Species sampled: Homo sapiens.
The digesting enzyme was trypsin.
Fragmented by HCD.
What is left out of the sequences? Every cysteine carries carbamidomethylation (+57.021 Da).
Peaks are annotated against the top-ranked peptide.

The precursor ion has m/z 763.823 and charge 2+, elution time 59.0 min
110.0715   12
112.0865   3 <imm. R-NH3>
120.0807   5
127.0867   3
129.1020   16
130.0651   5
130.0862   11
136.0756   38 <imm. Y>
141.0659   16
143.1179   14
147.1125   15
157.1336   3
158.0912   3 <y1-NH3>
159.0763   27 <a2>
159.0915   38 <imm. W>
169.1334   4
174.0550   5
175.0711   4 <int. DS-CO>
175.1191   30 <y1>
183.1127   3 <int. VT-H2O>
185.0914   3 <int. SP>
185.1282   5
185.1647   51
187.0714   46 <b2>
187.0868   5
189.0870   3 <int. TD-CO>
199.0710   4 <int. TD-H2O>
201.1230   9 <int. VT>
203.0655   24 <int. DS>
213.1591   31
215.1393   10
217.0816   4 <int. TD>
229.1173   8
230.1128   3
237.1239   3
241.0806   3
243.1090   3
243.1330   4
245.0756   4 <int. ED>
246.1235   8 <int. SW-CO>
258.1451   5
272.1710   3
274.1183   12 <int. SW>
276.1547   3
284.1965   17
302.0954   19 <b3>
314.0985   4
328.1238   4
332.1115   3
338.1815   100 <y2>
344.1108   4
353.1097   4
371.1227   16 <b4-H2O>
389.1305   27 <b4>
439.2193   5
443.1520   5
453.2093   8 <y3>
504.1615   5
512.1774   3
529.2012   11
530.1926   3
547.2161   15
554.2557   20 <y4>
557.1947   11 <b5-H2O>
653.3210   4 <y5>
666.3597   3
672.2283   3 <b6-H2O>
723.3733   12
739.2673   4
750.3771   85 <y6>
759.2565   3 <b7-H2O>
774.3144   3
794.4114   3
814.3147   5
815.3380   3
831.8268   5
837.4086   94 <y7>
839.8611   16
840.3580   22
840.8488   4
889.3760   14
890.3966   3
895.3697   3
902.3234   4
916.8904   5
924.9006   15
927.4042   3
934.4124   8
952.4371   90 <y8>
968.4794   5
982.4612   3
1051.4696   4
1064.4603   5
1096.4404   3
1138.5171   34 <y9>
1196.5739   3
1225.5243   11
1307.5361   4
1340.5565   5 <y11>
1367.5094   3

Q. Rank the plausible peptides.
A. GEDSWDSPVTDYR
Confidence: near certain
Lower-ranked matches: -

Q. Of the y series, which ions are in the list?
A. y1, y2, y3, y4, y5, y6, y7, y8, y9 and y11.

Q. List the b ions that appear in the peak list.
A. b2, b3 and b4.

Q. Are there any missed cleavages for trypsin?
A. Missed cleavages: none.